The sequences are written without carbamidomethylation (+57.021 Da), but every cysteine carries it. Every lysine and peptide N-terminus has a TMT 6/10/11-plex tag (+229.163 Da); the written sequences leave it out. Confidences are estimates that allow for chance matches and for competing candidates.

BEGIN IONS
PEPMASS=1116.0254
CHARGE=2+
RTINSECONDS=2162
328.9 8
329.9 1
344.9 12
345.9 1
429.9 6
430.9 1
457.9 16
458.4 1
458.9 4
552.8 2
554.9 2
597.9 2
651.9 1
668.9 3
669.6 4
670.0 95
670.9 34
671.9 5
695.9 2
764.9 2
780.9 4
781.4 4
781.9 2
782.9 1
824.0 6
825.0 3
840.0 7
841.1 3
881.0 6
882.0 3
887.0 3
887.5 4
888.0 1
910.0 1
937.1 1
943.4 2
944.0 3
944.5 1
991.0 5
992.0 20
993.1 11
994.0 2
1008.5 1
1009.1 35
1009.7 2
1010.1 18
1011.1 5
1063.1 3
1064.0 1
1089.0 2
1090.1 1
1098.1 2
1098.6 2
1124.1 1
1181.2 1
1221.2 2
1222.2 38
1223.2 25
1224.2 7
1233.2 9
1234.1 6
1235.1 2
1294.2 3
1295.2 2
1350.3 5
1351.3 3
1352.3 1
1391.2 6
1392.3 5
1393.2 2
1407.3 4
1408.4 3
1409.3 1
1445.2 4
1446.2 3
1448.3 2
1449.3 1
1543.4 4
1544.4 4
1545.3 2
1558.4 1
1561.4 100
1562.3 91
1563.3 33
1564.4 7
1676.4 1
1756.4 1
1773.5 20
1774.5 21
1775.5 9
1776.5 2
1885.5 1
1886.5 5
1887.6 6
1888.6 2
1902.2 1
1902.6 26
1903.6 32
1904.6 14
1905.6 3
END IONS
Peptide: DIPDP[Oxidation]GPP[Oxidation]GDQGP[Oxidation]P[Oxidation]GPDGPR, tentative, 55% / DIPDP[Oxidation]GPP[Oxidation]GDQGPP[Oxidation]GP[Oxidation]DGPR, speculative, 30% / another sequence or form, speculative, 15%
Neutral mass: 2230.036 Da
Matched peaks for the leading candidate: 328.9 (y3); 344.9 (b1); 429.9 (a2); 457.9 (b2); 554.9 (b3); 597.9 (y6); 670.0 (b4); 670.9 (b4+i); 824.0 (y8); 825.0 (y8+i); 840.0 (b6); 841.1 (b6+i); 881.0 (y9); 882.0 (y9+i); 887.0 (y18²⁺); 991.0 (y10-H2O); 992.0 (y10-NH3); 993.1 (y10-NH3+i); 1009.1 (y10); 1222.2 (b10); 1223.2 (b10+i); 1294.2 (y13); 1295.2 (y13+i); 1350.3 (b11); 1351.3 (b11+i); 1391.2 (y14); 1392.3 (y14+i); 1407.3 (b12); 1408.4 (b12+i); 1448.3 (y15); 1449.3 (y15+i); 1543.4 (y16-H2O); 1544.4 (y16-NH3); 1545.3 (y16-NH3+i); 1561.4 (y16); 1562.3 (y16+i); 1773.5 (y18); 1774.5 (y18+i); 1886.5 (y19); 1887.6 (y19+i); 1902.6 (b17); 1903.6 (b17+i)

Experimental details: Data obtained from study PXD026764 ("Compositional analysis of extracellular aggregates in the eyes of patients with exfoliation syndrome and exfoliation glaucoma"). Taxonomy: Homo sapiens. The sample: material: lens capsule; fraction: 17% acetonitrile elution step. The digest was prepared with trypsin. Data were collected with CID fragmentation on Orbitrap Fusion. Fragment tolerance: 0.5 m/z.